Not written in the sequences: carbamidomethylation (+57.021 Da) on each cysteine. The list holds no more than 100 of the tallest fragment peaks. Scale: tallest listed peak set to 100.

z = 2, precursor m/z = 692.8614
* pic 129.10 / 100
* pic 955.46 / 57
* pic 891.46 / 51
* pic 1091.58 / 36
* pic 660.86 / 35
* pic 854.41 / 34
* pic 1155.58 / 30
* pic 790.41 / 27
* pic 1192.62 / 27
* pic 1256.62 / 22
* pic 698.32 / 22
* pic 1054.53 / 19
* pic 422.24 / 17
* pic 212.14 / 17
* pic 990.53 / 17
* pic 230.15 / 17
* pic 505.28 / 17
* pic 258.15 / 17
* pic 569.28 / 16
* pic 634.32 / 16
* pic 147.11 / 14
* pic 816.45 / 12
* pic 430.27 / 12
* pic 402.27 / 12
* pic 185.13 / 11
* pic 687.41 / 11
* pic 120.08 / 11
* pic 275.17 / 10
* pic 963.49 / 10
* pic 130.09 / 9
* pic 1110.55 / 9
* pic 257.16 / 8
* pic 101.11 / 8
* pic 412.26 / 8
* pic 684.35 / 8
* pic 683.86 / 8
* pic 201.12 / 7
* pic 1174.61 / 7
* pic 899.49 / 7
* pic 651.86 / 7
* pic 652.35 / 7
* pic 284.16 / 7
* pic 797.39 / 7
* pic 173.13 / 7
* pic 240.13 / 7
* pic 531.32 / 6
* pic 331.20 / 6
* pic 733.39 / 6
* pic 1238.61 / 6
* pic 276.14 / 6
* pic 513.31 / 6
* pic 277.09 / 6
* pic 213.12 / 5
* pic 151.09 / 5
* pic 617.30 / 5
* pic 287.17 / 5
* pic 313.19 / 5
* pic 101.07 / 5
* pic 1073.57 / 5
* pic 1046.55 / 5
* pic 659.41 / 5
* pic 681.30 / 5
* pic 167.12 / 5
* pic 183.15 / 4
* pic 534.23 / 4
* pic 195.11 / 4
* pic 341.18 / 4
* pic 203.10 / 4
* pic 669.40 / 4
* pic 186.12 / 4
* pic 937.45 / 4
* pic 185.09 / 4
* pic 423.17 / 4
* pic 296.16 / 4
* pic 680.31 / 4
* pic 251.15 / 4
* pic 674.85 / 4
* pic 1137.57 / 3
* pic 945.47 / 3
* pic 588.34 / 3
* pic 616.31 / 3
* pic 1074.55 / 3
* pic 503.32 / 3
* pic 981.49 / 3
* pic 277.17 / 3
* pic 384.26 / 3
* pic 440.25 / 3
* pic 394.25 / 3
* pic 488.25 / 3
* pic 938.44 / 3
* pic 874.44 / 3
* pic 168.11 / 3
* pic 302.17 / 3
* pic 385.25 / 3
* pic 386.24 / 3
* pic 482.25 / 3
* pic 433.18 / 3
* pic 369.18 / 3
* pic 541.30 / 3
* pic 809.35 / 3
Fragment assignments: {"y1": 147.11, "y2": 275.17, "y3": 422.24, "y4": 569.28, "y5": 698.32, "y6": 797.39, "y7": 854.41, "y8": 955.46, "y9": 1054.53, "y10": 1155.58, "y11": 1256.62, "b2": 230.15, "b3": 331.20, "b4": 430.27, "b5": 531.32, "b6": 588.34, "b7": 687.41, "b8": 816.45, "b9": 963.49, "b9(2+)": 482.25, "b10": 1110.55, "b11": 1238.61, "y1-18": 129.10, "y1-17": 130.09, "y2-18": 257.16, "y2-17": 258.15, "y4-64": 505.28, "y5-64": 634.32, "y5-18": 680.31, "y5-17": 681.30, "y6-64": 733.39, "y7-64": 790.41, "y8-64": 891.46, "y8-18": 937.45, "y8-17": 938.44, "y9-64": 990.53, "y10-64": 1091.58, "y10-18": 1137.57, "y11-64": 1192.62, "b2-18": 212.14, "b2-17": 213.12, "b3-18": 313.19, "b4-18": 412.26, "b5-18": 513.31, "b7-18": 669.40, "b9-64": 899.49, "b9-18": 945.47, "b10-64": 1046.55, "b11-64": 1174.61, "a1": 101.11, "a4": 402.27, "a5": 503.32, "a7": 659.41, "precursor-64(2+)": 660.86, "precursor-18(2+)": 683.86, "precursor-17(2+)": 684.35, "internal-TV-28": 173.13, "internal-TT-18": 185.09, "internal-TV": 201.12, "internal-TT": 203.10, "internal-FQ": 276.14, "internal-EM[Oxidation]": 277.09, "internal-TTV-18": 284.16, "internal-TTV": 302.17, "internal-M[Oxidation]FQ": 423.17, "internal-GVEM[Oxidation]": 433.18, "immonium Q": 101.07, "immonium F": 120.08}
Proposed peptide: KTTVTGVEM[Oxidation]FQK - 99%
PTMs: oxidation on M9
Chemical formula: C60H101N15O20S
Error: +1.0 ppm
Bonds covered: 11 of 11

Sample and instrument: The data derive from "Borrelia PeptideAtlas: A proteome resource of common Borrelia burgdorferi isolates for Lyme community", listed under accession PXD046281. Source organism: Borreliella burgdorferi. Experimental condition: run type: fraction series; strain: B31-5A4; extract: total proteome, high pH reversed-phase fractionation; fraction: fraction 8.